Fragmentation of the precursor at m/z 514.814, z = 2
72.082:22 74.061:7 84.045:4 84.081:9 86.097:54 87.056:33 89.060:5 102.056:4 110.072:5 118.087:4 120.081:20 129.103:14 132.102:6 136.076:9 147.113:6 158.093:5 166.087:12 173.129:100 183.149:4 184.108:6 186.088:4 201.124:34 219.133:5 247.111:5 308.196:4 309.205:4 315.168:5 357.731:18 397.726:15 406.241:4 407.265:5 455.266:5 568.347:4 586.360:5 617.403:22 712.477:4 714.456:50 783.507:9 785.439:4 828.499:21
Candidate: SLNPPIFLK
Confidence in the match: 98%
Intensity explained: 74%; Taxon: Homo sapiens; Observed mass: 1027.613 Da
Annotation: {"84.08": "imm K-NH3", "86.10": "imm L/I", "87.06": "imm N", "120.08": "imm F", "129.10": "y1-H2O", "147.11": "y1", "173.13": "a2", "201.12": "b2", "308.20": "int. PPI", "309.21": "y5^2", "315.17": "b3", "357.73": "y6^2", "406.24": "y7-NH3^2", "407.27": "y3", "455.27": "int. PPIF", "568.35": "int. PPIFL", "617.40": "y5", "714.46": "y6", "828.50": "y7"}

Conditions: Sampled organism(s): Homo sapiens. Recorded for this sample: material: glioblastoma cell line cells. Ion dissociation was performed by HCD.